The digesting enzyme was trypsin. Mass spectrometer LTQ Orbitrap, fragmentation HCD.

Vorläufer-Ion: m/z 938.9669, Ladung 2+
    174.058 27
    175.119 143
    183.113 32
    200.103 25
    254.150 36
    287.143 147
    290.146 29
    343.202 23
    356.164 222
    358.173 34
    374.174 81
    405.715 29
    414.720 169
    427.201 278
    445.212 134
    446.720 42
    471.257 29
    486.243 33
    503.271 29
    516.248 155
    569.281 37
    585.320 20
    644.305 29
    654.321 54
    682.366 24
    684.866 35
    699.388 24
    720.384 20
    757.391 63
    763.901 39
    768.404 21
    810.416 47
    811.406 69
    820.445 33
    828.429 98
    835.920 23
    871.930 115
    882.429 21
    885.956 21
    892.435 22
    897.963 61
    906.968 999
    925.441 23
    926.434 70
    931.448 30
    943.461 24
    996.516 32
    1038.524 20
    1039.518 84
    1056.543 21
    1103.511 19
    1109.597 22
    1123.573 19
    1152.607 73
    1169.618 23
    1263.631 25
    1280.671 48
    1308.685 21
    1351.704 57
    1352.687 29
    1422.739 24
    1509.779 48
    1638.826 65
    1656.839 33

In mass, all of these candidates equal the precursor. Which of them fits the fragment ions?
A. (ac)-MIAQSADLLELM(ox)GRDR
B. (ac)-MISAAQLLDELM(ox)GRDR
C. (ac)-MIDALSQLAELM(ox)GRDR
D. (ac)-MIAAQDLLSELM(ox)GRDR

B - (ac)-MISAAQLLDELM(ox)GRDR. Matched b and y ions: 9 for A, 11 for B, 6 for C and 7 for D.

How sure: confident, 99%
Assigned peaks:
y1: 175.119
y2: 290.146
y4: 503.271
y7: 892.435
b1: 174.058
b2: 287.143
b3: 374.174
b4: 445.212
b5: 516.248
b6: 644.305
b7: 757.391
y4-NH3: 486.243
y6-CH4SO: 699.388
y7-CH4SO: 828.429
y8-CH4SO: 943.461
y9-CH4SO: 1056.543
y9-NH3: 1103.511
b3-H2O: 356.164
b4-H2O: 427.201
b15-CH4SO: 1638.826
prec-CH4SO^2: 906.968
int SAAQ: 358.173